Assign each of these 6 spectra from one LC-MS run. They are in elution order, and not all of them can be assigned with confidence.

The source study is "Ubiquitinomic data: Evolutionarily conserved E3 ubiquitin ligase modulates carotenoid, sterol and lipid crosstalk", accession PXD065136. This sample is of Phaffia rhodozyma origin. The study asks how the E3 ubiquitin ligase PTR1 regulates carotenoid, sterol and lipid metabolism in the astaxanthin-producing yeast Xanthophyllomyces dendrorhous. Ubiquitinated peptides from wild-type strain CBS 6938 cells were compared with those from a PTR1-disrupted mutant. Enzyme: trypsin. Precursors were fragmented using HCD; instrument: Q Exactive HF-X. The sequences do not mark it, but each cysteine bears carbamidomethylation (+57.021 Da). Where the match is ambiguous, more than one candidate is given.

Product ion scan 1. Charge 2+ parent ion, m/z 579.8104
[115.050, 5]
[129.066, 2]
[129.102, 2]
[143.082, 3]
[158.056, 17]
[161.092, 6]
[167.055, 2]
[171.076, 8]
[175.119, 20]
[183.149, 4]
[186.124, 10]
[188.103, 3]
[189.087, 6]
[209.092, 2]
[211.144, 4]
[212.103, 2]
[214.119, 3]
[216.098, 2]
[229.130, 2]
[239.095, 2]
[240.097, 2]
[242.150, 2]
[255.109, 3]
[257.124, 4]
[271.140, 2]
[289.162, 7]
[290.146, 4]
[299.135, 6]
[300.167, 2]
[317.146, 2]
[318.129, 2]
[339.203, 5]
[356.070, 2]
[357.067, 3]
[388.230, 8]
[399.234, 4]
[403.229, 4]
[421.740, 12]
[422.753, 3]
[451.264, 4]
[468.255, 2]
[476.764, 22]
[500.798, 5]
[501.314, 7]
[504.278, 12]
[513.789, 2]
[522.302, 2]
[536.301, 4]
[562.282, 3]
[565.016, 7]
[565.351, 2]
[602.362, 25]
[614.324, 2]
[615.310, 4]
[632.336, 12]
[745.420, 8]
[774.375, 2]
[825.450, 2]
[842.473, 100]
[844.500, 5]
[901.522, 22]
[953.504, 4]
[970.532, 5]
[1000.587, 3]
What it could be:
- TSQPLQTIDR - near certain
Monoisotopic mass: 1157.6041 Da | Share of listed intensity explained: 58%
Matched peaks: 842.47 (y7) | 476.76 (y8-H2O^2+) | 175.12 (y1) | 504.28 (y4) | 632.34 (y5) | 421.74 (y7^2+) | 745.42 (y6) | 171.08 (b2-H2O) | 189.09 (b2) | 161.09 (a2) | 299.14 (b3-H2O) | 339.20 (int(QPL)) | 970.53 (y8) | 953.50 (y8-NH3) | 290.15 (y2) | 183.15 (int(PL-CO)) | 211.14 (int(PL)) | 615.31 (y5-NH3) | 403.23 (y3) | 188.10 (int(SQ-CO)) | 216.10 (int(SQ)) | 825.45 (y7-NH3) | 614.32 (y5-H2O) | 317.15 (b3) | 242.15 (int(LQ))

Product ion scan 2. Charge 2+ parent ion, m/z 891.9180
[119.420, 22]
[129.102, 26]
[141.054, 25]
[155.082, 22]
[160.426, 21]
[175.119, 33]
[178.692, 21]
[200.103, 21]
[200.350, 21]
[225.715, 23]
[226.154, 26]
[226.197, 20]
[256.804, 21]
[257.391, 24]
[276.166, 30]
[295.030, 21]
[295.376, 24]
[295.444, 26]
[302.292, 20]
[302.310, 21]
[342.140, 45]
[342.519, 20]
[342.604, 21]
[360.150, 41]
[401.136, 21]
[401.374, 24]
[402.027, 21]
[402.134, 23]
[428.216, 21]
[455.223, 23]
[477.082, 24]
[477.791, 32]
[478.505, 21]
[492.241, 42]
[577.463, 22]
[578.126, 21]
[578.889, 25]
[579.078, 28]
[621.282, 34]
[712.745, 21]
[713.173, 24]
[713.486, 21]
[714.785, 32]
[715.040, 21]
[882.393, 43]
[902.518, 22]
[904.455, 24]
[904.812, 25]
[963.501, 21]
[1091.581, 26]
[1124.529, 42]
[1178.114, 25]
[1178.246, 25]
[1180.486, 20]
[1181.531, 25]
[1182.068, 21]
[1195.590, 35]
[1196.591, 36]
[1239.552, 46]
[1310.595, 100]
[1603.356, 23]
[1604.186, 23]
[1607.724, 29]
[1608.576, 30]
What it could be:
- GTNSIADK[+114.0429]NFESETR - near certain
Monoisotopic mass: 1781.8180 Da | Share of listed intensity explained: 29%
Matched peaks: 1310.60 (y10) | 1239.55 (y9) | 342.14 (b4-H2O) | 882.39 (y7) | 492.24 (y4) | 1124.53 (y8) | 360.15 (b4) | 621.28 (y5) | 175.12 (y1) | 276.17 (y2) | 1607.72 (y13-NH3) | 455.22 (b5-H2O)

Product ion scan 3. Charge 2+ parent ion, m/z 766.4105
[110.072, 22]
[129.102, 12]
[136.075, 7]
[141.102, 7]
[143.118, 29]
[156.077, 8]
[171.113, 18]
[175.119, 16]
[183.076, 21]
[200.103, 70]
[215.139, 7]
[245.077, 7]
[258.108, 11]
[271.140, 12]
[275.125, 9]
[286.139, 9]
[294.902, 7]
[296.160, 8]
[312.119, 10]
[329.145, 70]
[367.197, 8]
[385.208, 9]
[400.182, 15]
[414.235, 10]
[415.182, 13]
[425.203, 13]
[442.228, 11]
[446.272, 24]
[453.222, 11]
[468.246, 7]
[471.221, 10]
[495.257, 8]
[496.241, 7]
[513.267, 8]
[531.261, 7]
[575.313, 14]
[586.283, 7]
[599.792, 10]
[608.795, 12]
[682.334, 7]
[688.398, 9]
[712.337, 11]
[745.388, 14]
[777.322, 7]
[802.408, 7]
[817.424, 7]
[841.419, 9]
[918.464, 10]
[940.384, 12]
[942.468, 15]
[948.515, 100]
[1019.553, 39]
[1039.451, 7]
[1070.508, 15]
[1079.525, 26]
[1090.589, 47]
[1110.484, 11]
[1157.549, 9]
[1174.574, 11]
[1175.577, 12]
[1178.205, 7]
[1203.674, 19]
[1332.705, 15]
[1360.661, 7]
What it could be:
- AQEIAAPYIEK[+114.0429]GK - very likely
- AQEIAAPYIEKGK[+114.0429] - long shot
Localization is not certain.
Monoisotopic mass: 1530.8042 Da | Share of listed intensity explained: 56%
Matched peaks (top candidate): 948.52 (y7) | 329.15 (b3) | 200.10 (b2) | 1090.59 (y9) | 1019.55 (y8) | 446.27 (y3) | 183.08 (b2-NH3) | 1203.67 (y10) | 1332.71 (y11) | 575.31 (y4) | 745.39 (int(PYIEK[+114.0429])) | 425.20 (b4-NH3) | 129.10 (y1-H2O) | 258.11 (int(QE)) | 442.23 (b4) | 312.12 (b3-NH3) | 414.24 (a4) | 688.40 (y5) | 385.21 (int(EIAA)) | 495.26 (b5-H2O) | 513.27 (b5) | 136.08 (Y immonium) | 802.41 (int(PYIEK[+114.0429]G)) | 496.24 (b5-NH3)

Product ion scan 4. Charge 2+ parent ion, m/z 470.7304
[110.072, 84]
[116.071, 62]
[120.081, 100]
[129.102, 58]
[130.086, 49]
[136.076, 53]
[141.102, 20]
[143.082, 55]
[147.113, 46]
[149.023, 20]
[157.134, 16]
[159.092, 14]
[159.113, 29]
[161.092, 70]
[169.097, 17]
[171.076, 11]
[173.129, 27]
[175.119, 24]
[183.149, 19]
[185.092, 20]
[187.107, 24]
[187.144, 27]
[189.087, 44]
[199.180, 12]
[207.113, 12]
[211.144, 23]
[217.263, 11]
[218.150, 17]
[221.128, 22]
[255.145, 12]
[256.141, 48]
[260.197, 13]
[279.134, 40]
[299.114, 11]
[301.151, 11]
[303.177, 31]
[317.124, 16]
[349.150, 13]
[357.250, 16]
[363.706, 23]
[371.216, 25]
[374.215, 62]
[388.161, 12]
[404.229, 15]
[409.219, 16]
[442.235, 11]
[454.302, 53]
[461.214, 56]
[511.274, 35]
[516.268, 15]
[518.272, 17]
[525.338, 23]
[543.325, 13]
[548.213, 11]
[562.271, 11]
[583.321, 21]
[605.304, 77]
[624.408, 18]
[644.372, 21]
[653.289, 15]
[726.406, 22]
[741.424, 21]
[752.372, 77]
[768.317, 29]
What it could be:
- STFSNWAK - near certain
Monoisotopic mass: 939.4450 Da | Share of listed intensity explained: 33%
Matched peaks: 120.08 (F immonium) | 605.30 (y5) | 752.37 (y6) | 161.09 (a2) | 129.10 (y1-H2O) | 130.09 (y1-NH3) | 147.11 (y1) | 189.09 (b2) | 218.15 (y2) | 518.27 (y4) | 404.23 (y3) | 159.09 (W immonium) | 349.15 (int(FSN)) | 388.16 (int(SNW)) | 171.08 (b2-H2O)

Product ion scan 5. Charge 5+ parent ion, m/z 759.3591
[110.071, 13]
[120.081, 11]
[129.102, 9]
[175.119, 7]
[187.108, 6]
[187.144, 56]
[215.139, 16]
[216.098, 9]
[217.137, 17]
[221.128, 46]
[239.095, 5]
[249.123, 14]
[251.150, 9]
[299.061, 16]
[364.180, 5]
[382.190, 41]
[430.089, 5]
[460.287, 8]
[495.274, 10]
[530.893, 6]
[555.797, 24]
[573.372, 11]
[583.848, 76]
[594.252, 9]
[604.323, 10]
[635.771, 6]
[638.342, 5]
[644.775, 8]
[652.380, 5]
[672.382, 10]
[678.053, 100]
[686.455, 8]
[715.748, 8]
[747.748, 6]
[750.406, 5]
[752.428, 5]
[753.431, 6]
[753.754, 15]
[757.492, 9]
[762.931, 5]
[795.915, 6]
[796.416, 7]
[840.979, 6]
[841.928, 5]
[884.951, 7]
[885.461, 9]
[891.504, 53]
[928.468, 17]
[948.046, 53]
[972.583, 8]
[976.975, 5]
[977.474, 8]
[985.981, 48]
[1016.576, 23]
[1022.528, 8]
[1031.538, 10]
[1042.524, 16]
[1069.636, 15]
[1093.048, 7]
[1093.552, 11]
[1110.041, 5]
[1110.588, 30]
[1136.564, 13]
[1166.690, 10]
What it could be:
- TFEQEHSGSTTTSQSTIDSSTEQSLKDLEESFKK - toss-up
Matched peaks: 985.98 (y17^2+) | 221.13 (a2) | 928.47 (y16^2+) | 1042.52 (y18^2+) | 249.12 (b2) | 1136.56 (y20^2+) | 110.07 (H immonium) | 1093.55 (y19^2+ isotope) | 120.08 (F immonium) | 129.10 (y1-H2O) | 594.25 (b11-H2O^2+) | 644.78 (b12-H2O^2+) | 977.47 (y17-NH3^2+) | 1093.05 (y19^2+) | 884.95 (y15^2+) | 976.98 (y17-H2O^2+)

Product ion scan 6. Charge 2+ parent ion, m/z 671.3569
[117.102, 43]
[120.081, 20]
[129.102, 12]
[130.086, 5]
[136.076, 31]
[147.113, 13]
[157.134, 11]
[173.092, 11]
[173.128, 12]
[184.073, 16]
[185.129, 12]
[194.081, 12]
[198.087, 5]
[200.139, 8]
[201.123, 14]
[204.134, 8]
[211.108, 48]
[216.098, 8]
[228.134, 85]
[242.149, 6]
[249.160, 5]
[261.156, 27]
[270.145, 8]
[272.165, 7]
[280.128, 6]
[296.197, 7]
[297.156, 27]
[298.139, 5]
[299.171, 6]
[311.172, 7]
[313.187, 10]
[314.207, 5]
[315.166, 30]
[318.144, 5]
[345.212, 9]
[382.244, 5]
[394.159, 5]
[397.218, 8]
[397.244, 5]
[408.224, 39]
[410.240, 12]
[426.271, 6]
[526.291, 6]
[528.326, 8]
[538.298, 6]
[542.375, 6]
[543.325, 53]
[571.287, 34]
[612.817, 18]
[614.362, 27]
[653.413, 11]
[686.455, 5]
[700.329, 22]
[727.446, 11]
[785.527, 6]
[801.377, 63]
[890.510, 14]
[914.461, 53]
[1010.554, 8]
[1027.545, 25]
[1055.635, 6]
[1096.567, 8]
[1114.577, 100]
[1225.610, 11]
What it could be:
- VQSLLTEYFGGK - near certain
Monoisotopic mass: 1340.6976 Da | Share of listed intensity explained: 68%
Matched peaks: 1114.58 (y10) | 228.13 (b2) | 801.38 (y7) | 914.46 (y8) | 211.11 (b2-NH3) | 408.22 (y4) | 571.29 (y5) | 136.08 (Y immonium) | 315.17 (b3) | 261.16 (y3) | 297.16 (b3-H2O) | 1027.55 (y9) | 700.33 (y6) | 120.08 (F immonium) | 612.82 (y11-H2O^2+) | 201.12 (int(SL)) | 147.11 (y1) | 129.10 (y1-H2O) | 173.13 (int(SL-CO)) | 410.24 (b4-H2O) | 1225.61 (y11-NH3) | 216.10 (int(QS)) | 204.13 (y2) | 1096.57 (y10-H2O) | 200.14 (a2) | 296.20 (int(SLL-H2O)) | 314.21 (int(SLL)) | 394.16 (int(TEY)) | 130.09 (y1-NH3) | 298.14 (b3-NH3) | 198.09 (int(QS-H2O))